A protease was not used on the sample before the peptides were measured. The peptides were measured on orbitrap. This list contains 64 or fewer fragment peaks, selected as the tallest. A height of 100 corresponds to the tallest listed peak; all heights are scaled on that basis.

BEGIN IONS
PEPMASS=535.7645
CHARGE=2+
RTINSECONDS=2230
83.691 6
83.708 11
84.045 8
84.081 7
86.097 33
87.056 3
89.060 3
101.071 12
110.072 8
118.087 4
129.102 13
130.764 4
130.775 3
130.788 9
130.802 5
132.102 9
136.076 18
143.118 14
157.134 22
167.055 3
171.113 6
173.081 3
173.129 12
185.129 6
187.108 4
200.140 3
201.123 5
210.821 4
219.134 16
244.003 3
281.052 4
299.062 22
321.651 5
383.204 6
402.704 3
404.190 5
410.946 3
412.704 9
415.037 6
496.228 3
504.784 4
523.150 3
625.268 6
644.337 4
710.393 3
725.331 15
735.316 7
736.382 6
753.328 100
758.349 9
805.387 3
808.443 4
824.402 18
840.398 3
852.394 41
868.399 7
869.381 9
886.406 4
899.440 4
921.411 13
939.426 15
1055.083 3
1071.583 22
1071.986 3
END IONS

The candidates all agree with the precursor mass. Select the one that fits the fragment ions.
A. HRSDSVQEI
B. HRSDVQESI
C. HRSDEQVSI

C, peptide HRSDEQVSI. b and y ions matched: 3 for A, 5 for B and 7 for C.

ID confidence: 0.99
What each peak is:
mz,ion
84.045,Imm-E-H2O
86.097,Imm-L/I
101.071,Imm-Q
110.072,Imm-H
132.102,y1
187.108,internal-VS
201.123,y2-H2O
219.134,y2
496.228,b4
625.268,b5
725.331,a6
735.316,b6-H2O
753.328,b6
824.402,a7
852.394,b7
921.411,b8-H2O
939.426,b8